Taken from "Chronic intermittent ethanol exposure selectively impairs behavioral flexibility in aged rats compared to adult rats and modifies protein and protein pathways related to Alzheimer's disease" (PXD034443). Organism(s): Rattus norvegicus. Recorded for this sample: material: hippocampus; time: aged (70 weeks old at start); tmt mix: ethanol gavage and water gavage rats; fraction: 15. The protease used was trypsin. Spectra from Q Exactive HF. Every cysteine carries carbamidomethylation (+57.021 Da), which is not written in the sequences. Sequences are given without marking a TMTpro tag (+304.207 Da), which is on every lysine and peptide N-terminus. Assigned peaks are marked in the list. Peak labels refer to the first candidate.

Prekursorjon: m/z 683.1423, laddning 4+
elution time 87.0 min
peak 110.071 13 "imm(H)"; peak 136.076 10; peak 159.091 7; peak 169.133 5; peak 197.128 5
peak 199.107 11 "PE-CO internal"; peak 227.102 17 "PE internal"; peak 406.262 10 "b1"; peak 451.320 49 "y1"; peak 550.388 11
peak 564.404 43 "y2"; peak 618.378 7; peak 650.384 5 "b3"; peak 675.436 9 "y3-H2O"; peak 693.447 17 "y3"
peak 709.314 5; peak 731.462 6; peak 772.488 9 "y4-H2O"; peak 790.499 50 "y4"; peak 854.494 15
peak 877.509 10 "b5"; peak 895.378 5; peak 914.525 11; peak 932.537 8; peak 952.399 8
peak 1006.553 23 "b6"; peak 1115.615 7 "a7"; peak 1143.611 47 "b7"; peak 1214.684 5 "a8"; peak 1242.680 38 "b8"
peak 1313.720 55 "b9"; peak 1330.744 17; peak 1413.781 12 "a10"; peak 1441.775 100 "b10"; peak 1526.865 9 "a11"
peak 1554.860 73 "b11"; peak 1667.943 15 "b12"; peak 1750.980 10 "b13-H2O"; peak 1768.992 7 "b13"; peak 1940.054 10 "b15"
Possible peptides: {"TPFQVEHVAQLLTGNPELK": "firm"}
Modified residues: only the fixed ones; Molecular formula: C112[13C]14H203N27[15N]4O35; Theoretical neutral mass: 2728.5409 Da; Precursor error: -0.3 ppm; Intensity explained: 85%; Backbone bonds with an ion: 15 of 18; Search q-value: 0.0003; Observed mass: 2728.540 Da